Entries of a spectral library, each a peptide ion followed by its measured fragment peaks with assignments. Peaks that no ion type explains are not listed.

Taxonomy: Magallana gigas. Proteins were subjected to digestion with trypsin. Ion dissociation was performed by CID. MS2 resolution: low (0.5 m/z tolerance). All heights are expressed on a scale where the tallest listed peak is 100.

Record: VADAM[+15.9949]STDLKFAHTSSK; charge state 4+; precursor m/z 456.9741
171.07 3 (b2)
340.48 5 (y9^3)
441.48 3 (y12^3)
514.20 7 (y14^3)
546.63 23 (y15-18^3 or y15-17^3)
552.66 100 (y15^3)
567.62 2 (y10^2)
570.36 8 (y16-18^3 or y16-17^3)
576.31 29 (y16^3)
734.95 3 (y13^2)
Estimated probability: 0.99